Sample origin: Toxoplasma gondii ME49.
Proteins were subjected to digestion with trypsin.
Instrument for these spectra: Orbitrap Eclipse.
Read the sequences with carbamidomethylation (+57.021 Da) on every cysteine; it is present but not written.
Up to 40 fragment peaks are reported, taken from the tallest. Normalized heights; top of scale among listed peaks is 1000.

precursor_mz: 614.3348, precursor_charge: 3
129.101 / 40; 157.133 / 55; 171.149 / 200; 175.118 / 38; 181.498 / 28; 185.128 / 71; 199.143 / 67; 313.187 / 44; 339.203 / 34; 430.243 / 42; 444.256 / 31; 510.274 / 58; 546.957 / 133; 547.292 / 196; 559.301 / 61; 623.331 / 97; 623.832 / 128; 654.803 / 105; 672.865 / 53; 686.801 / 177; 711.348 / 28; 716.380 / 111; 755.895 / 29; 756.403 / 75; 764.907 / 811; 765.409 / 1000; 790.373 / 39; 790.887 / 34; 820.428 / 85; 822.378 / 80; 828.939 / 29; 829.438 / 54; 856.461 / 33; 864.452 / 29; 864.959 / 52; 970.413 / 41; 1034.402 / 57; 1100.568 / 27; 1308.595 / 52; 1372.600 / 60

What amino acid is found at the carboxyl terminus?
Arginine, R.

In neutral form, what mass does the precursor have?
1839.983 Da. Working: subtract the proton mass 1.00728 from the m/z, then multiply by 3.

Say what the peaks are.
175.118 (y1+ +R), 430.243 (y4+ +PAS), 444.256 (y8++), 559.301 (y10++ +TE), 623.331 (y11++ +Q), 672.865 (y12++ +V), 716.380 (y13++ +S), 764.907 (y14++ +P), 510.274 (y14+++), 828.939 (y15++ +Q), 864.452 (y16++ +A), 185.128 (b2+ +LA), 313.187 (b3+ +Q), 1100.568 (y10-NH3+), 755.895 (y14-H2O++), 820.428 (y15-NH3++), 157.133 (a2+), 623.832 (y11++ iso1), 765.409 (y14++ iso1), 829.438 (y15++ iso1), 864.959 (y16++ iso1)

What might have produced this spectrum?
LAQPSVQTESTLRPASR - confident, 99%